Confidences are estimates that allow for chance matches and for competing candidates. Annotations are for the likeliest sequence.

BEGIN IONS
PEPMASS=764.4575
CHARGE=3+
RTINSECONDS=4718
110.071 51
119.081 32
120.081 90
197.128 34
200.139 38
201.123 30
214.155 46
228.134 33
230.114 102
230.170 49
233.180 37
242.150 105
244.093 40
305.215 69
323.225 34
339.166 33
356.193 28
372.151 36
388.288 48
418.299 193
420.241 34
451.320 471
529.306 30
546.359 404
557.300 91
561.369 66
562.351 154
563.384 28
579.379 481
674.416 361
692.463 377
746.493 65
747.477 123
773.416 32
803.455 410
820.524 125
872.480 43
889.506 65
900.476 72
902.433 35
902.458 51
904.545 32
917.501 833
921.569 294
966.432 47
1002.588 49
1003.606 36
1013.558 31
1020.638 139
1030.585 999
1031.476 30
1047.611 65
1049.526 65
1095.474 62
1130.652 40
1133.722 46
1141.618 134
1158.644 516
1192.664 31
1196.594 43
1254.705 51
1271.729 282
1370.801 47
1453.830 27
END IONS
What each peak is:
| m/z | ion |
|---|---|
| 451.320 | y1 |
| 579.379 | y2 |
| 692.463 | y3 |
| 820.524 | y4 |
| 921.569 | y5 |
| 1020.638 | y6 |
| 1133.722 | y7 |
| 418.299 | b1 |
| 546.359 | b2 |
| 674.416 | b3 |
| 803.455 | b4 |
| 917.501 | b5 |
| 1030.585 | b6 |
| 1158.644 | b7 |
| 1271.729 | b8 |
| 1370.801 | b9 |
| 561.369 | y2-H2O |
| 562.351 | y2-NH3 |
| 904.545 | y5-NH3 |
| 1003.606 | y6-NH3 |
| 900.476 | b5-NH3 |
| 1013.558 | b6-NH3 |
| 1141.618 | b7-NH3 |
| 1254.705 | b8-NH3 |
| 1453.830 | b10-H2O |
| 889.506 | a5 |
| 1002.588 | a6 |
| 1130.652 | a7 |
| 200.139 | internal NL-CO |
| 201.123 | internal VT |
| 214.155 | internal LQ-CO |
| 228.134 | internal NL |
| 230.114 | internal TQ |
| 242.150 | internal LQ |
| 244.093 | internal EN |
| 356.193 | internal NLQ |
| 372.151 | internal QEN |
| 305.215 | cleaved tag |
Candidate: (+304.21)-LQQENLQIVTQLQK(+304.21)
Chance of being right: 99%
PTMs: a TMTpro tag on the N-terminus and a TMTpro tag on K14
Chemical formula: C89[13C]14H177N23[15N]4O30
Calculated monoisotopic mass: 2290.3506 Da
Matched intensity: 85%
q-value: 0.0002
Protein: Serine/threonine-protein kinase Nek9 (Nek9, A0A8I6AQL7)
Residues: 913-926
Measured neutral mass: 2290.351 Da
Order not shown by the fragments: none

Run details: Origin (species): Rattus norvegicus. The sample: material: hippocampus; time: aged (70 weeks old at start); tmt mix: ethanol gavage and water gavage rats; fraction: 9. Protein cleavage by trypsin. The mass spectrometer used for acquisition was Q Exactive HF.